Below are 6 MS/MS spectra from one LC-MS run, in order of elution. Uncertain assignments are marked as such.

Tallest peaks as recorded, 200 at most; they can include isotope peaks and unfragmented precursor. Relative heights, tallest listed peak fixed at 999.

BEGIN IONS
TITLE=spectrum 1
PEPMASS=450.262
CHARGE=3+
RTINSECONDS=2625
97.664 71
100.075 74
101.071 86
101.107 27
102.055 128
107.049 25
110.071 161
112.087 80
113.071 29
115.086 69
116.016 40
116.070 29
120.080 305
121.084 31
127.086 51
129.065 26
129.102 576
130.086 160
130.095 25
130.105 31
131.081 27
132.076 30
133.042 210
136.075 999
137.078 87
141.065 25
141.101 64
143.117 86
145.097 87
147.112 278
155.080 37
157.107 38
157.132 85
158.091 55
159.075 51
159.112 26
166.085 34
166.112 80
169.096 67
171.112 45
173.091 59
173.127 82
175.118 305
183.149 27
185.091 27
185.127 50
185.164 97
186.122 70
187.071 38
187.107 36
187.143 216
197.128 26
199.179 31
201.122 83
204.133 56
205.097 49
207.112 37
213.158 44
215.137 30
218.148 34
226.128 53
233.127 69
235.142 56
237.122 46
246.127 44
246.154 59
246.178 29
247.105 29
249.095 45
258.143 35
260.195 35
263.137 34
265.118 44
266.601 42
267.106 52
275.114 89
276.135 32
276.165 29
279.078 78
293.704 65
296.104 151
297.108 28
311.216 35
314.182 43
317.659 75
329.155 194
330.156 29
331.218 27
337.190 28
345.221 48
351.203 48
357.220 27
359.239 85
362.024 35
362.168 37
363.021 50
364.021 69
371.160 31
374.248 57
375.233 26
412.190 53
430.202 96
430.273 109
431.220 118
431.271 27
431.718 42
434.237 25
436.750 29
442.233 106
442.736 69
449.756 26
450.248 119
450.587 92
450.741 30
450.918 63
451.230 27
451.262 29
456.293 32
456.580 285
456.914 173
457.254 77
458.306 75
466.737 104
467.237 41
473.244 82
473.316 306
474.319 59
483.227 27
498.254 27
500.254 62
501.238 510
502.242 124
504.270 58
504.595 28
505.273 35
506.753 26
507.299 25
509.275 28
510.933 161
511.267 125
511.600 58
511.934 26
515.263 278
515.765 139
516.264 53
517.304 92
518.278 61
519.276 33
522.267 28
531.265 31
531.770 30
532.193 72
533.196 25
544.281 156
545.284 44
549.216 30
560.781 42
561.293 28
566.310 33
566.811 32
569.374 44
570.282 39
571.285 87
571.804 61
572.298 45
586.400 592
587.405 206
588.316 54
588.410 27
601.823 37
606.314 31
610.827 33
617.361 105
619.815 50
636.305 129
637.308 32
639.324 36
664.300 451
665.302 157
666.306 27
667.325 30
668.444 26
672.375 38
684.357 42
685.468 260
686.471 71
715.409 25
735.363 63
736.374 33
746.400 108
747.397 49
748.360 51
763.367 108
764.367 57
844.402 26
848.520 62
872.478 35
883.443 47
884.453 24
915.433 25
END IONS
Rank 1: RGN(deam)TAYVLVRAK, very strong, 98%
Ion assignments:
m/z 147.112: y1
m/z 218.148: y2
m/z 374.248: y3
m/z 473.316: y4
m/z 586.400: y5
m/z 293.704: y5^2+
m/z 685.468: y6
m/z 329.155: b3
m/z 430.202: b4
m/z 501.238: b5
m/z 664.300: b6
m/z 763.367: b7
m/z 566.310: b10^2+
m/z 129.102: y1-18
m/z 130.086: y1-17
m/z 201.122: y2-17
m/z 357.220: y3-17
m/z 456.293: y4-17
m/z 569.374: y5-17
m/z 668.444: y6-17
m/z 588.316: y11-17^2+
m/z 412.190: b4-18
m/z 483.227: b5-18
m/z 473.244: a5
m/z 636.305: a6
m/z 101.107: K immonium
m/z 112.087: R-17 immonium
m/z 136.075: Y immonium
m/z 130.105: y1-18 isotope
m/z 137.078: Y immonium isotope
m/z 330.156: b3 isotope
m/z 474.319: y4 isotope
m/z 502.242: b5 isotope
m/z 566.811: b10^2+ isotope
m/z 587.405: y5 isotope
m/z 588.410: y5 2nd isotope
m/z 637.308: a6 isotope
m/z 665.302: b6 isotope
m/z 666.306: b6 2nd isotope
m/z 686.471: y6 isotope
m/z 764.367: b7 isotope

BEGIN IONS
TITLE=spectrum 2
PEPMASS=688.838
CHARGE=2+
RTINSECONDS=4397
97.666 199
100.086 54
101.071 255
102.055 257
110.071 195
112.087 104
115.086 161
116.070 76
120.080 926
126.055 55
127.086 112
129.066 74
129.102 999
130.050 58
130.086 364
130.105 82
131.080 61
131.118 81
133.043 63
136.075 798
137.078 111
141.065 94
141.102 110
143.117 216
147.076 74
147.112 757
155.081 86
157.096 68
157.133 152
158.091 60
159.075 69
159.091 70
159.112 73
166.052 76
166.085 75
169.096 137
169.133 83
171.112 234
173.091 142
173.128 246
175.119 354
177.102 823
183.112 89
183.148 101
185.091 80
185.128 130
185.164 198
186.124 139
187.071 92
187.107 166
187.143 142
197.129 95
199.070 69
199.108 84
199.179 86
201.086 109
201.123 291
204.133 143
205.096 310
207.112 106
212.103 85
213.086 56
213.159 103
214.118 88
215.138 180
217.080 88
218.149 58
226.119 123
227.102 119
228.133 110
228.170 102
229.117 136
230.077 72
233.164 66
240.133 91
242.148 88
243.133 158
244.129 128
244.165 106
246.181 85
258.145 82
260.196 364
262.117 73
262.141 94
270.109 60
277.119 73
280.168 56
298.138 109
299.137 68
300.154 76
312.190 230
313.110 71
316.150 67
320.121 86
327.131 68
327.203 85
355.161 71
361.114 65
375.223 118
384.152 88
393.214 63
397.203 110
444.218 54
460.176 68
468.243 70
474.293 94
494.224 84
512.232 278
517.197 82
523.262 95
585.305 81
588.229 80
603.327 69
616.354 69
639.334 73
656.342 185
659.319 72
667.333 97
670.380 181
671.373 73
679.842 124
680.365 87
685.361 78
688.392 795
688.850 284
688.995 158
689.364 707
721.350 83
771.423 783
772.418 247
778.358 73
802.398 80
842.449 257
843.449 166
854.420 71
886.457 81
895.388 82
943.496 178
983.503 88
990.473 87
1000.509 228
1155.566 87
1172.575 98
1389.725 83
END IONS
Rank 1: GFGDGTAPAEVN(deam)LK, very strong, 99%
Ion assignments:
m/z 147.112: y1
m/z 260.196: y2
m/z 375.223: y3
m/z 474.293: y4
m/z 603.327: y5
m/z 771.423: y7
m/z 1172.575: y12
m/z 205.096: b2
m/z 262.117: b3
m/z 129.102: y1-18
m/z 130.086: y1-17
m/z 983.503: y10-17
m/z 177.102: a2
m/z 230.077: GDG internal
m/z 240.133: APA internal
m/z 298.138: PAE internal
m/z 300.154: AEV internal
m/z 320.121: FGD internal
m/z 397.203: PAEV internal
m/z 512.232: PAEVN(deam) internal
m/z 102.055: E immonium
m/z 120.080: F immonium
m/z 130.105: y1-18 isotope

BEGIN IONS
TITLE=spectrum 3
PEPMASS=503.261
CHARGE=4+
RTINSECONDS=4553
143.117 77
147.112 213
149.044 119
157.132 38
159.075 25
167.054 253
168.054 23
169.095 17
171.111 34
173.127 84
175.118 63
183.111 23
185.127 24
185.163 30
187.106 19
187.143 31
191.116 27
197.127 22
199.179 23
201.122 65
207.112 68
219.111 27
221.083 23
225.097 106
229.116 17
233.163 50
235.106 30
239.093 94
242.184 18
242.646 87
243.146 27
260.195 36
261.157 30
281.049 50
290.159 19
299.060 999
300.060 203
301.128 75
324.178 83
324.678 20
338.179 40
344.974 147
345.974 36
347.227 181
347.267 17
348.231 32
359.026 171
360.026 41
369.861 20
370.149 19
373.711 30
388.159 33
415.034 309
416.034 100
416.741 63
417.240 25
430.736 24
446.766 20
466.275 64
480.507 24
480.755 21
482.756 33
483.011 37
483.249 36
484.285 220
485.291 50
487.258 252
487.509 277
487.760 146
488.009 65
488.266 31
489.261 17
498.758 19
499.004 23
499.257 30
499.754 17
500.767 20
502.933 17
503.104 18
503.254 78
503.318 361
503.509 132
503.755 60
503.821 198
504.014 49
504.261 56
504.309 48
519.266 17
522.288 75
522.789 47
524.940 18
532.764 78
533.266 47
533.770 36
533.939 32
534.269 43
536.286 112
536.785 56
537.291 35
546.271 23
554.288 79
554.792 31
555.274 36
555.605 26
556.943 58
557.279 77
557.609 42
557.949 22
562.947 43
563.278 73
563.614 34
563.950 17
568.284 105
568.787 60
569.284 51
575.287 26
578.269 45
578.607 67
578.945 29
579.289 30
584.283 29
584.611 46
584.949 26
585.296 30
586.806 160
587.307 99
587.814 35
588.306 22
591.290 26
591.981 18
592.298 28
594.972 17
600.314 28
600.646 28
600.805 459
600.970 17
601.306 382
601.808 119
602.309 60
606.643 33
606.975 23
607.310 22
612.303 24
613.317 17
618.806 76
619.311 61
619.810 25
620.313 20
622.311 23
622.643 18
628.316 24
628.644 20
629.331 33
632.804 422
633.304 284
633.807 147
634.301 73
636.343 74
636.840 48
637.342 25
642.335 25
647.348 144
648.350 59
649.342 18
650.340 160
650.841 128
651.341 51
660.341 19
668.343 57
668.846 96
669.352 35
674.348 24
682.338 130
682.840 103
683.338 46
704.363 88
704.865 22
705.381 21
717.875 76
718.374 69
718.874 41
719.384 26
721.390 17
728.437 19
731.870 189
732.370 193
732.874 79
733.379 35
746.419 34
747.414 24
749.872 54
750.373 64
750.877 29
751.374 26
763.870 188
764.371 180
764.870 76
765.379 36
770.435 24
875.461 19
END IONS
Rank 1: unknown

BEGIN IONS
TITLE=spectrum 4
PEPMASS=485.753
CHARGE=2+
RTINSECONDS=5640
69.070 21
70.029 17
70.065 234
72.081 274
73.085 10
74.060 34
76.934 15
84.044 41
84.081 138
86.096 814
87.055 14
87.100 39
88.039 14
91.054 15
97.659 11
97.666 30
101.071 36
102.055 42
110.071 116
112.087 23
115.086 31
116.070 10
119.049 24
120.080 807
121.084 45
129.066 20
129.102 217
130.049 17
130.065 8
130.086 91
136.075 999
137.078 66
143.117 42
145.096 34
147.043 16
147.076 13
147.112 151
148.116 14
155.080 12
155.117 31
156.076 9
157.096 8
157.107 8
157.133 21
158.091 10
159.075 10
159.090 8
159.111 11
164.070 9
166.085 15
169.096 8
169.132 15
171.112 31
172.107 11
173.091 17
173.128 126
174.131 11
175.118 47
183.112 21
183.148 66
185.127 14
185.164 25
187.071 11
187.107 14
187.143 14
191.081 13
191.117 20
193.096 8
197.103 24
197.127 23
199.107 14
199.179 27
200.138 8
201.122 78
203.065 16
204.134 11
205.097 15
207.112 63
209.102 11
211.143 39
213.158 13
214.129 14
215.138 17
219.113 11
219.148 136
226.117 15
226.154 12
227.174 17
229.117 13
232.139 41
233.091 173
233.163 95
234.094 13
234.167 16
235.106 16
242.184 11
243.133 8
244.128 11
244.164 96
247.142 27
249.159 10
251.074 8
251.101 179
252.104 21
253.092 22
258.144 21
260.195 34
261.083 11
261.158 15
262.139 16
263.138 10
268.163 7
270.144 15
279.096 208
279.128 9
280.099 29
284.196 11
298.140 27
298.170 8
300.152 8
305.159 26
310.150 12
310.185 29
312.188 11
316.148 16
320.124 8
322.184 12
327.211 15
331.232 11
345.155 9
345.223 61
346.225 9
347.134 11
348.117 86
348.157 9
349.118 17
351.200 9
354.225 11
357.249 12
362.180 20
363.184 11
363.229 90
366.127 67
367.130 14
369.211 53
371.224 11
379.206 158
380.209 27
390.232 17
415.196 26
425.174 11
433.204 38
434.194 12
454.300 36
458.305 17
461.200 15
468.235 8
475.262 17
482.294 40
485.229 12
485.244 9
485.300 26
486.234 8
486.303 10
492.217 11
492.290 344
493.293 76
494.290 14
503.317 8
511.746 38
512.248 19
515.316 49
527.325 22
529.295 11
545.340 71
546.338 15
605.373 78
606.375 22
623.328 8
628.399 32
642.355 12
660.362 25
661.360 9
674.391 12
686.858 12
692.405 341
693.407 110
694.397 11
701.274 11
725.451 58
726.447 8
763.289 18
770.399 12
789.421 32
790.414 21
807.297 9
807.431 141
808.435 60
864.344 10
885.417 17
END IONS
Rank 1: YDSILGRF, very strong, 99%
Ion assignments:
m/z 166.085: y1
m/z 322.184: y2
m/z 379.206: y3
m/z 492.290: y4
m/z 605.373: y5
m/z 692.405: y6
m/z 807.431: y7
m/z 279.096: b2
m/z 366.127: b3
m/z 305.159: y2-17
m/z 362.180: y3-17
m/z 475.262: y4-17
m/z 674.391: y6-18
m/z 789.421: y7-18
m/z 261.083: b2-18
m/z 348.117: b3-18
m/z 461.200: b4-18
m/z 251.101: a2
m/z 143.117: LG-28 internal
m/z 171.112: LG internal
m/z 173.128: SI-28 internal
m/z 183.112: SI-18 internal
m/z 199.179: IL-28 internal
m/z 201.122: SI internal
m/z 203.065: DS internal
m/z 214.129: GR internal
m/z 227.174: IL internal
m/z 284.196: ILG internal
m/z 298.140: DSI-18 internal
m/z 316.148: DSI internal
m/z 327.211: LGR internal
m/z 371.224: SILG internal
m/z 86.096: L/I immonium
m/z 88.039: D immonium
m/z 112.087: R-17 immonium
m/z 120.080: F immonium
m/z 136.075: Y immonium
m/z 87.100: L/I immonium isotope
m/z 121.084: F immonium isotope
m/z 137.078: Y immonium isotope
m/z 174.131: SI-28 internal isotope
m/z 252.104: a2 isotope
m/z 280.099: b2 isotope
m/z 349.118: b3-18 isotope
m/z 363.184: y3-17 isotope
m/z 367.130: b3 isotope
m/z 380.209: y3 isotope
m/z 493.293: y4 isotope
m/z 606.375: y5 isotope
m/z 693.407: y6 isotope
m/z 808.435: y7 isotope

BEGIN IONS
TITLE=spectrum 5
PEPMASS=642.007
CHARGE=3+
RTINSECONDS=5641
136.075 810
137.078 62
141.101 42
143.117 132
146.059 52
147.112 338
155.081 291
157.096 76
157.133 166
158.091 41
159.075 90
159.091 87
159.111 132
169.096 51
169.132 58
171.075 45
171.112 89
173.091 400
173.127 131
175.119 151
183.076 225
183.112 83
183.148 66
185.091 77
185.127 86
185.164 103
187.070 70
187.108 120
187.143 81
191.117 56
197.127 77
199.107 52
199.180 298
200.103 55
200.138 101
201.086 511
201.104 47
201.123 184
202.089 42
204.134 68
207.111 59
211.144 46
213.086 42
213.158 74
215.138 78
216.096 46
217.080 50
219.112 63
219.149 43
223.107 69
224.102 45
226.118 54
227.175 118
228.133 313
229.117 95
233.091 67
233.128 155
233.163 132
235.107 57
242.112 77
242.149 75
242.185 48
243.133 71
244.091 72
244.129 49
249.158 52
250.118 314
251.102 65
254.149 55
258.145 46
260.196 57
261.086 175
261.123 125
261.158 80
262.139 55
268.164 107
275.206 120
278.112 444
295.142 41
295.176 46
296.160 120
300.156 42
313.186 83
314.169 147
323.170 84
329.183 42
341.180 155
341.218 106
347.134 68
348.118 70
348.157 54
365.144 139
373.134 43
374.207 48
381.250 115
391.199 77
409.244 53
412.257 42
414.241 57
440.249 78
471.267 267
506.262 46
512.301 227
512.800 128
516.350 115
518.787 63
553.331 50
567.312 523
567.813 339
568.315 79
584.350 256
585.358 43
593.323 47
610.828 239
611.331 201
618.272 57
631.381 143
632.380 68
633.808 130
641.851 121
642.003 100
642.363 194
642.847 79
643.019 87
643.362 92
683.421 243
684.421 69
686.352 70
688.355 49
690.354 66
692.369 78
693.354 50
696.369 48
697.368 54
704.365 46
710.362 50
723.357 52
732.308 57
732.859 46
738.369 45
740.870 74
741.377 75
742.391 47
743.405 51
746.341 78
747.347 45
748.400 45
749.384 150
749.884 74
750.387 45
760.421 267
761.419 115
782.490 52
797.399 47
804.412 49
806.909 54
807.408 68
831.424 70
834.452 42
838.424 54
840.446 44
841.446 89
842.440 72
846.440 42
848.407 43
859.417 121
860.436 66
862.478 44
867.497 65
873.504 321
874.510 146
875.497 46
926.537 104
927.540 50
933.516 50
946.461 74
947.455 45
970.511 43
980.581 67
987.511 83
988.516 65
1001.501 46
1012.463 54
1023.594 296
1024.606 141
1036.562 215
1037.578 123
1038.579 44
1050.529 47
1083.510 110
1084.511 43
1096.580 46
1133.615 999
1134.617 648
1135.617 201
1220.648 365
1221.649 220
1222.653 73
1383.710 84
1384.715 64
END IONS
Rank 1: Q(deam)ALINYSPYLEDQIKK, very strong, 99%
Ion assignments:
m/z 147.112: y1
m/z 275.206: y2
m/z 516.350: y4
m/z 631.381: y5
m/z 760.421: y6
m/z 873.504: y7
m/z 1036.562: y8
m/z 518.787: y8^2+
m/z 1133.615: y9
m/z 567.312: y9^2+
m/z 1220.648: y10
m/z 610.828: y10^2+
m/z 1383.710: y11
m/z 692.369: y11^2+
m/z 749.384: y12^2+
m/z 201.086: b2
m/z 314.169: b3
m/z 704.365: b6
m/z 740.870: y12-17^2+
m/z 797.399: y13-17^2+
m/z 183.076: b2-18
m/z 296.160: b3-18
m/z 409.244: b4-18
m/z 686.352: b6-18
m/z 173.091: a2
m/z 642.003: prec^3+
m/z 157.096: SP-28 internal
m/z 157.133: AL-28 internal
m/z 185.091: SP internal
m/z 185.127: AL internal
m/z 199.180: LI-28 internal
m/z 200.138: IN-28 internal
m/z 215.138: LE-28 internal
m/z 216.096: DQ-28 internal
m/z 223.107: YS-28 internal
m/z 227.175: LI internal
m/z 228.133: IN internal
m/z 233.091: YS-18 internal
m/z 233.128: PY-28 internal
m/z 242.149: QI internal
m/z 242.185: IK internal
m/z 243.133: LE internal
m/z 244.091: DQ internal
m/z 250.118: NY-28 internal
m/z 251.102: YS internal
m/z 261.123: PY internal
m/z 278.112: NY internal
m/z 341.218: LIN internal
m/z 347.134: NYS-18 internal
m/z 348.157: YSP internal
m/z 365.144: NYS internal
m/z 373.134: EDQ internal
m/z 374.207: PYL internal
m/z 391.199: INY internal
m/z 412.257: ALIN internal
m/z 618.272: PYLED internal
m/z 136.075: Y immonium
m/z 137.078: Y immonium isotope
m/z 202.089: b2 isotope
m/z 567.813: y9^2+ isotope
m/z 568.315: y9^2+ 2nd isotope
m/z 611.331: y10^2+ isotope
m/z 632.380: y5 isotope
m/z 741.377: y12-17^2+ isotope
m/z 749.884: y12^2+ isotope
m/z 750.387: y12^2+ 2nd isotope
m/z 761.419: y6 isotope
m/z 874.510: y7 isotope
m/z 1134.617: y9 isotope
m/z 1135.617: y9 2nd isotope
m/z 1221.649: y10 isotope
m/z 1222.653: y10 2nd isotope
m/z 1384.715: y11 isotope

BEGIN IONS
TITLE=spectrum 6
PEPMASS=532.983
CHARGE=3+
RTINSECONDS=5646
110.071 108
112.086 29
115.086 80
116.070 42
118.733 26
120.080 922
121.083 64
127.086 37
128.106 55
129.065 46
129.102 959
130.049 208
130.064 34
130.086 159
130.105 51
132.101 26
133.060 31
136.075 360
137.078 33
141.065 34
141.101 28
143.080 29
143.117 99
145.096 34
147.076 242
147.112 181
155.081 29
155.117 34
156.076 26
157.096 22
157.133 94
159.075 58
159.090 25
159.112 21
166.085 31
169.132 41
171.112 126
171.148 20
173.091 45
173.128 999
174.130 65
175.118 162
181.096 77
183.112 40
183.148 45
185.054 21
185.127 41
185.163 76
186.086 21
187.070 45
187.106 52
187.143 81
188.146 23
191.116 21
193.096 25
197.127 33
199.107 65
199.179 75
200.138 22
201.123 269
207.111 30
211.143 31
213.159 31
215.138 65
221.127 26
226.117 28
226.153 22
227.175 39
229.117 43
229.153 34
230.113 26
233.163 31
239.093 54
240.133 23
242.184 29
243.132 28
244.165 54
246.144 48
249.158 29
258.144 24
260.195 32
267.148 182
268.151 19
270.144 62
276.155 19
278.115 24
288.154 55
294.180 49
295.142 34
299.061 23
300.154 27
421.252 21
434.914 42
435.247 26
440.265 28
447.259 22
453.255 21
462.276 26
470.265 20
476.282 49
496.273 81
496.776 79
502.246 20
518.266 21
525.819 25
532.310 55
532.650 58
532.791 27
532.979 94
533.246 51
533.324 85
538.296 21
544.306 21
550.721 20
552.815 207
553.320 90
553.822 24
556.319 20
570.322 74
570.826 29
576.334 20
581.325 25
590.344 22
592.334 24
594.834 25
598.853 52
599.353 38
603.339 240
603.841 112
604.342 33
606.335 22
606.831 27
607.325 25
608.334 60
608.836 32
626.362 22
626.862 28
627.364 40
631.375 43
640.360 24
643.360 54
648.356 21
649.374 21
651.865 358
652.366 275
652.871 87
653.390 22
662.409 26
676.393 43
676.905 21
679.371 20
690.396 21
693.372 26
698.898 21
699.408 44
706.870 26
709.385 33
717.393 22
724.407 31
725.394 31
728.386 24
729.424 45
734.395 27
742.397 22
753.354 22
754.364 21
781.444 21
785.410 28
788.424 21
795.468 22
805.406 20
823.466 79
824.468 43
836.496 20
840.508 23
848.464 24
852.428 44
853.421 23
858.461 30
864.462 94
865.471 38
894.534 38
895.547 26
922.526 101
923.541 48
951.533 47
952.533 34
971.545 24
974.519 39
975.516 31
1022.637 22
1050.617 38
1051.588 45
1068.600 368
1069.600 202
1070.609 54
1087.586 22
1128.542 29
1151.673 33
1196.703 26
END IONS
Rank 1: SISIKPLEDRIVVQ, very strong, 99%
Ion assignments:
m/z 147.076: y1
m/z 246.144: y2
m/z 729.424: y6
m/z 858.461: y7
m/z 971.545: y8
m/z 1068.600: y9
m/z 1196.703: y10
m/z 598.853: y10^2+
m/z 201.123: b2
m/z 288.154: b3
m/z 570.322: b10^2+
m/z 626.862: b11^2+
m/z 676.393: b12^2+
m/z 129.065: y1-18
m/z 130.049: y1-17
m/z 229.117: y2-17
m/z 590.344: y10-17^2+
m/z 690.396: y12-17^2+
m/z 183.112: b2-18
m/z 270.144: b3-18
m/z 173.128: a2
m/z 532.979: prec^3+
m/z 112.086: R-17 immonium
m/z 174.130: a2 isotope
m/z 570.826: b10^2+ isotope
m/z 599.353: y10^2+ isotope
m/z 627.364: b11^2+ isotope
m/z 1069.600: y9 isotope
m/z 1070.609: y9 2nd isotope

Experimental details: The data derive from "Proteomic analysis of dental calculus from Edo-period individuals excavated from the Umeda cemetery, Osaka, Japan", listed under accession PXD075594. Conditions of this sample: organism: Homo sapiens; material: dental calculus (archaeological). Cleavage enzyme: trypsin. How were the spectra acquired? On Q Exactive Plus, using HCD.